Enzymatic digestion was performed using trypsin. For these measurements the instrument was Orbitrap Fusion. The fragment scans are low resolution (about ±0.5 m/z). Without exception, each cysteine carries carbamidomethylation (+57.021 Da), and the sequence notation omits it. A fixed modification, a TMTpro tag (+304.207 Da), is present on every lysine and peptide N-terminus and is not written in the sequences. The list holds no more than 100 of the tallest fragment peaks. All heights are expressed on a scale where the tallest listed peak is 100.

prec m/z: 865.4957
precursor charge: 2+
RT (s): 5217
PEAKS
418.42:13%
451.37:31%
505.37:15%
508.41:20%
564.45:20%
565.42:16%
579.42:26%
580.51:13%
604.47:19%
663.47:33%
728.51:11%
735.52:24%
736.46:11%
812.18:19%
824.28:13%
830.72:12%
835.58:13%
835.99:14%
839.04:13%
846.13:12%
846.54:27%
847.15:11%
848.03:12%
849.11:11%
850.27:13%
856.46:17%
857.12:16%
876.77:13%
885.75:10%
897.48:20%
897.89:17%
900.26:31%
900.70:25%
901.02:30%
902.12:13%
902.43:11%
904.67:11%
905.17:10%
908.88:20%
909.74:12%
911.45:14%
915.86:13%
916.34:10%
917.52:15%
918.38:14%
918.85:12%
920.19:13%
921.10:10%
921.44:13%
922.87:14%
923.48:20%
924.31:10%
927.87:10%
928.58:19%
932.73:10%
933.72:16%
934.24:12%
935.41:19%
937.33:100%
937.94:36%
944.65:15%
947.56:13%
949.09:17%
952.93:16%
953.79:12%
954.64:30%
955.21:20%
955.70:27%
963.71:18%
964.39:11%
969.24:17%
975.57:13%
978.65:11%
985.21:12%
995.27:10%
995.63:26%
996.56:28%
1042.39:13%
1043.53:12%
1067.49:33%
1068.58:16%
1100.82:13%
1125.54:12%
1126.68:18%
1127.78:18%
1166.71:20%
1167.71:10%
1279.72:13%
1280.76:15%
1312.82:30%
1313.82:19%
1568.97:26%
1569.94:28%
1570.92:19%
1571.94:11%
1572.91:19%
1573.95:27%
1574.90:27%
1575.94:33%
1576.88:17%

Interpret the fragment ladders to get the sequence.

Taking the precursor at m/z 865.4957 with its charge of 2+, we get a neutral mass of 1728.977 Da.

y series read C-terminus first; origin at water plus a proton (19.018):
y1 451.37: +432.35 = K(+304.21)
y2 564.45: +113.08 = L/I
y3 663.47: +99.02 = V
y? 995.63: +332.16 = unidentified residues
y? 1126.68: +131.05 = M
y? 1312.82: +186.14 = a mass that would fit W, or A + D, or E + G, or S + V
What is left from the last y ion to MH+: 417.16 = L/I with the terminal +304.21

b series read N-terminus first; origin at a proton (1.007):
b1 418.42: +417.41 = L/I with the terminal +304.21
b2 505.37: +86.95 = S
b3 604.47: +99.10 = V
b4 735.52: +131.05 = M
b? 1067.49: +331.97 = unidentified residues
b? 1166.71: +99.22 = V
b? 1279.72: +113.01 = L/I
Subtract the last b ion from the whole peptide (MH+, less water): 432.25 = K(+304.21)

What the steps support is LSVM<331.97>VLK; they leave the rest open. Leu and Ile weigh the same, so both are written L.

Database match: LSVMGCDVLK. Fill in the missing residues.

Gap 331.97 -> GC[Carbamidomethyl]D (332.079)
The whole peptide comes to 1728.976 Da, against 1728.977 measured.

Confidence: firm
Peak labels: 451.37: y1, 564.45: y2, 663.47: y3, 995.63: y6, 1126.68: y7, 1312.82: y9, 418.42: b1, 505.37: b2, 604.47: b3, 735.52: b4, 1067.49: b7, 1166.71: b8, 1279.72: b9, 856.46: precursor-H2O²⁺, 736.46: b4 M+1, 1068.58: b7 M+1, 1167.71: b8 M+1, 1313.82: y9 M+1